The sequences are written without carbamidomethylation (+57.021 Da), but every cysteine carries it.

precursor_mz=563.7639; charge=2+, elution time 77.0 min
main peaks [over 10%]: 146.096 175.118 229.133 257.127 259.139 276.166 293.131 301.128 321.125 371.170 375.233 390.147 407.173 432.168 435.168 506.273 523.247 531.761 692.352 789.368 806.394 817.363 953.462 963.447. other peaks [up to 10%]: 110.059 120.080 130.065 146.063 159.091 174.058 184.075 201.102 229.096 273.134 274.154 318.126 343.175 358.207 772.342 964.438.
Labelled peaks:
ion	m/z
Imm-F	120.08
a1	146.06
Imm-W	159.09
b1	174.06
y1	175.12
y2-NH3	259.14
int NW-CO	273.13
y2	276.17
a2	293.13
int NW	301.13
int WM	318.13
b2	321.13
y3-NH3	358.21
y3	375.23
a3	407.17
int NWM	432.17
b3	435.17
y4	506.27
y5	692.35
y6-NH3	789.37
y6	806.39
y7	953.46
Possible peptides:
1) (ac)-MFNWMVTR [firm, 99%]
Modifications: acetylation on the N-terminus; Error: +2.9 ppm; Bonds covered: 7 of 7; Precursor neutral mass: 1125.513 Da

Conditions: The origin of the sample is Homo sapiens. Sample conditions: clinical group: histologically normal; time: adult; material: heart; extract: SDS-PAGE gel protein fractionation; method: gel fractionation, LTQ Orbitrap Elite; fraction: 05. For digestion, trypsin was used. Fragmentation | HCD.